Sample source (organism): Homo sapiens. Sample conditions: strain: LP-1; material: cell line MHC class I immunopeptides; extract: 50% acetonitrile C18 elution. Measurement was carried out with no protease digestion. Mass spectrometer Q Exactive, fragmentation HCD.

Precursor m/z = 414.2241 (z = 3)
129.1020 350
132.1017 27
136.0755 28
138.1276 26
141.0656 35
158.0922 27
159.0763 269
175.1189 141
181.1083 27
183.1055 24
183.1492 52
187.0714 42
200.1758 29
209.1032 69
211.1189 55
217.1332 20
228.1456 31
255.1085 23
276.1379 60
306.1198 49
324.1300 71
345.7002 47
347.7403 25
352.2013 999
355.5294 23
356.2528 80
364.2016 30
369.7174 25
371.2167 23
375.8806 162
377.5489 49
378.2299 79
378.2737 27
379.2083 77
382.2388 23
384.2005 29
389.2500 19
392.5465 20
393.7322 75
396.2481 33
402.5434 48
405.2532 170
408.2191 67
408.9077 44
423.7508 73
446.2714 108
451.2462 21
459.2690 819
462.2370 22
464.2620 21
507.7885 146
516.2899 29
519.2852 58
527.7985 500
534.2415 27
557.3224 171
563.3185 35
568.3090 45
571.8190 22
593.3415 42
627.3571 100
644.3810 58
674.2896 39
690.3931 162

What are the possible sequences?
DAHARPFGTIR, 0.99

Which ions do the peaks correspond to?
158.09: y1-NH3+; 159.08: a2+; 175.12: y1+; 181.11: internal AH-CO; 187.07: b2+; 209.10: internal AH; 228.15: internal AR; 276.14: b5++; 306.12: b3-H2O+; 324.13: b3+; 345.70: y6++; 352.20: y9+++; 375.88: y10+++; 389.25: y3+; 408.22: p-H2O+++; 423.75: y7++; 446.27: y4+; 459.27: y8++; 519.29: y9-NH3++; 527.80: y9++; 534.24: b5-NH3+; 563.32: y10++; 593.34: y5+; 690.39: y6+